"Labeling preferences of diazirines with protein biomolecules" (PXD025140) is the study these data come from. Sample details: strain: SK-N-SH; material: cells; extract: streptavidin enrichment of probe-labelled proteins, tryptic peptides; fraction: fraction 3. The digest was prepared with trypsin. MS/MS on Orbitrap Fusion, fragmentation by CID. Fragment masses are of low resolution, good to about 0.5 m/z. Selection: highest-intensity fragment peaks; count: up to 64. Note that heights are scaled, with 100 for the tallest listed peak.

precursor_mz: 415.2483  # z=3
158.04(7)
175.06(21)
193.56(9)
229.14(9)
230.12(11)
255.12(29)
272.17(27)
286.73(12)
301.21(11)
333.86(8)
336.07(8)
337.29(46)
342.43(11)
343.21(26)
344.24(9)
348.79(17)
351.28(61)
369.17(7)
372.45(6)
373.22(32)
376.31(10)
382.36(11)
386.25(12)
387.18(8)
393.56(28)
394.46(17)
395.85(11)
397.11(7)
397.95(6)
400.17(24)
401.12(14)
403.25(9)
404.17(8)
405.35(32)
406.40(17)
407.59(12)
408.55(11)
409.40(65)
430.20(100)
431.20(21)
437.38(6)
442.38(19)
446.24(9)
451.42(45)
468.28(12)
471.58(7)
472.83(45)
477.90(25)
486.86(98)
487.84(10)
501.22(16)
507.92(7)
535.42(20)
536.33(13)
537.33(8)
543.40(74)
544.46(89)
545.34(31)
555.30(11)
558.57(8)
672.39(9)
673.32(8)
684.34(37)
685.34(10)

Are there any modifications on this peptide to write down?
Yes. Reportable: a TMT 6/10/11-plex tag on the N-terminus.

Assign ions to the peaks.
- y4, 430.20
- b7 2+, 486.86
- a3, 544.46
- y5, 543.40
- p-H2O 3+, 409.40
- b4 2+, 351.28
- b6 2+, 451.42
- y2-NH3, 255.12
- y2, 272.17
- y3, 343.21
- y1, 175.06
- y4 iso1, 431.20
- b8 2+, 535.42
- b2-NH3, 468.28
- b3 2+, 286.73
- b1, 386.25
- b3-NH3, 555.30
- y6, 672.39
- y1-NH3, 158.04

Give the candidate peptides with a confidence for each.
[TMT6plex]-RVSELSAPR
Probability: 0.99

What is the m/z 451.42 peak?
The signal at m/z 451.42 corresponds to b6 2+, namely the first 6 residues (RVSELS), charge 2+.